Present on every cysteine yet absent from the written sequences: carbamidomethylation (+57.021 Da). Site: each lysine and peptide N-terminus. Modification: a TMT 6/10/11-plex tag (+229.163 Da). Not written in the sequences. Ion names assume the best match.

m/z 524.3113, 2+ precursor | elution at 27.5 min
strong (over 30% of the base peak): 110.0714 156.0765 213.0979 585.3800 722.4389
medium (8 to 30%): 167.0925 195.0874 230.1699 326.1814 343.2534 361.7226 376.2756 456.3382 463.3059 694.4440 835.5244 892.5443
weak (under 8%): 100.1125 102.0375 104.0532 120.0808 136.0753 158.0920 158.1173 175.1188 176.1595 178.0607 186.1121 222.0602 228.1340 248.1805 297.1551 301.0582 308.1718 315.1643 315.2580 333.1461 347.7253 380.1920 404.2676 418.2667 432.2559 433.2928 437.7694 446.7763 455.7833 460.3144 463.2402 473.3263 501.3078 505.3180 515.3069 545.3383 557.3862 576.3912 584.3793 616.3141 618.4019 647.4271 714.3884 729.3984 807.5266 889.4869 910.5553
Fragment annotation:
156.0765 → y1+
213.0979 → y2+
326.1814 → y3+
463.2402 → y4+
343.2534 → b1+
456.3382 → b2+
585.3800 → b3+
722.4389 → b4+
361.7226 → b4++
835.5244 → b5+
418.2667 → b5++
892.5443 → b6+
446.7763 → b6++
195.0874 → y2-H2O+
308.1718 → y3-H2O+
437.7694 → b6-H2O++
315.2580 → a1+
557.3862 → a3+
694.4440 → a4+
807.5266 → a5+
515.3069 → prec-H2O++
380.1920 → internal-LEH
110.0714 → immonium H
230.1699 → cleaved tag
Candidate: LLEHLGH
Confidence: 98%
Modified residues: only the fixed ones | Chemical formula: C45[13C]4H79N12[15N]O12 | Calculated monoisotopic mass: 1046.6076 Da | Precursor mass error: +0.5 ppm | Bonds covered: 6 of 6 | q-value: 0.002 | Source protein: Protein RecA (recA, A0ABX6NL52) | Taxon: Oceanidesulfovibrio marinus | Observed mass: 1046.608 Da | Specificity: one end was not made by the enzyme

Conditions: Sample from Oceanidesulfovibrio marinus. Sample conditions: run type: fraction series; strain: CS1; material: cells. The digest was prepared with trypsin. Acquisition details: instrument Q Exactive Plus, fragmentation HCD.